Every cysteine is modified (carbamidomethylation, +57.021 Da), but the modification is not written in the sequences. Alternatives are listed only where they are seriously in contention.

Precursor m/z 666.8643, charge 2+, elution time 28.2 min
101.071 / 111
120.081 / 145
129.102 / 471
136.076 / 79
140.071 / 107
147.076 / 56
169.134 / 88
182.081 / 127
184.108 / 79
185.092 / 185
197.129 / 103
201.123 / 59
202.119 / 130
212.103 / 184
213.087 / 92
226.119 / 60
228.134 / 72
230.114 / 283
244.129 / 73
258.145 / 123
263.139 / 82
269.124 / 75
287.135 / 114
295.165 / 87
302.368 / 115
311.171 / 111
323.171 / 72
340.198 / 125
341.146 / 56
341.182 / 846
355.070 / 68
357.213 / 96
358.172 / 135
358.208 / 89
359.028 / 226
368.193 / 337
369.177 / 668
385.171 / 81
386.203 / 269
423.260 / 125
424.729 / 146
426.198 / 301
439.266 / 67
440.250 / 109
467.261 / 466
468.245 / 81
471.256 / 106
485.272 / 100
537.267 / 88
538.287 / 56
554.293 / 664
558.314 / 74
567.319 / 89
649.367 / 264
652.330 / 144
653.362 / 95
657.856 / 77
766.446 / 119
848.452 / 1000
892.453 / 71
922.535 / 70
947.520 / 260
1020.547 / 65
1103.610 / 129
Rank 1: QTGVVPVNDKLY (prob. 99%)
Modifications: none
Molecular formula: C60H97N15O19
Theoretical neutral mass: 1331.7085 Da
Error: +4.1 ppm
Matched intensity: 66%
Cleavages seen: 9 of 11
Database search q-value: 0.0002
Neutral mass: 1331.714 Da
Peptide ends: one end was not made by the enzyme
Order not shown by the fragments: Q1-T2, P6-V7
Fragment assignments: 182.081 y1 +Y, 295.165 y2 +L, 423.260 y3 +K, 538.287 y4 +D, 652.330 y5 +N, 848.452 y7 +PV, 424.729 y7 2+, 947.520 y8 +V, 1103.610 y10 +GV, 230.114 b2 +QT, 287.135 b3 +G, 386.203 b4 +V, 485.272 b5 +V, 212.103 b2-H2O, 213.087 b2-NH3, 269.124 b3-H2O, 368.193 b4-H2O, 369.177 b4-NH3, 467.261 b5-H2O, 468.245 b5-NH3, 892.453 b9-H2O, 1020.547 b10-H2O, 567.319 b11-H2O 2+, 101.071 a1, 202.119 a2, 358.208 a4, 657.856 precursor-H2O 2+, 169.134 VP-CO internal, 197.129 VP internal, 244.129 DK internal, 258.145 TGV internal, 311.171 PVN internal, 357.213 DKL internal, 358.172 NDK internal, 426.198 PVND internal, 471.256 NDKL internal, 554.293 PVNDK internal, 136.076 imm(Y)

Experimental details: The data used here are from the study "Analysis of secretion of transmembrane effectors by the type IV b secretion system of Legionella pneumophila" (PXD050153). The sample derives from Legionella pneumophila. Protease used: trypsin. The mass spectrometer used was Q Exactive, with HCD as the fragmentation method.